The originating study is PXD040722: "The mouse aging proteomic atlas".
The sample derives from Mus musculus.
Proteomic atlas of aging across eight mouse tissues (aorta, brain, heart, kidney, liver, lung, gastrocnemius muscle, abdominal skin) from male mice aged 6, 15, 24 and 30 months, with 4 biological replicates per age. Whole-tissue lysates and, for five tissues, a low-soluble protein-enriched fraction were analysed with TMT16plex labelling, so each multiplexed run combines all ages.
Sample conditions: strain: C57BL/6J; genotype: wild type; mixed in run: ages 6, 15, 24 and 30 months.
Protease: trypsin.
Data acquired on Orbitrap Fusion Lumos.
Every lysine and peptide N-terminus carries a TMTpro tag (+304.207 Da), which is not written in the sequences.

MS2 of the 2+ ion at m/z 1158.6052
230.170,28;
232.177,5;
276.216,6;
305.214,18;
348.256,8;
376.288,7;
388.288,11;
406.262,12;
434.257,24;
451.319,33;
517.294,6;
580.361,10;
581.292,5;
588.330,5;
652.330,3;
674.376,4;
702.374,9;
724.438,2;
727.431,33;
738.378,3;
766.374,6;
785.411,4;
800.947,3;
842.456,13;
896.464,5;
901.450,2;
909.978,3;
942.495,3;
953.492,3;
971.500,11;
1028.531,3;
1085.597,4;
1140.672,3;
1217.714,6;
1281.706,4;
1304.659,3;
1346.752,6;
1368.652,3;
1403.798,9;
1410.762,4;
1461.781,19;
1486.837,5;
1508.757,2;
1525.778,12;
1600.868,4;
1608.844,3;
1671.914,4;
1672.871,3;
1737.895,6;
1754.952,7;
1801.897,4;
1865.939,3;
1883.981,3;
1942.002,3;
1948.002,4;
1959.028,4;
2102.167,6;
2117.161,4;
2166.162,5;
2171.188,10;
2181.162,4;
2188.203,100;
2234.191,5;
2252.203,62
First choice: EM[Oxidation]ANM[Oxidation]KEDFEK
Reliability: almost certain
Elemental formula: C81[13C]21H165N17[15N]6O32S2
Precursor error: -0.0 ppm
Bond coverage: 10 of 10
Source protein: Myosin-4 (Myh4, Q5SX39)
Taxon: Mus musculus
Order taken from the database: none
Fragment annotation: 305.214 = cleaved tag, 406.262 = a1, 434.257 = b1, 451.319 = y1, 517.294 = b2-CH4SO, 580.361 = y2, 581.292 = b2, 588.330 = b3-CH4SO, 652.330 = b3, 702.374 = b4-CH4SO, 727.431 = y3, 738.378 = a4, 766.374 = b4, 842.456 = y4, 953.492 = y5-H2O, 971.500 = y5, 1281.706 = b6-CH4SO, 1403.798 = y6, 1410.762 = b7-CH4SO, 1486.837 = y7-CH4SO, 1525.778 = b8-CH4SO, 1671.914 = y9-CH4SO, 1801.897 = b10-CH4SO, 1865.939 = y10-NH3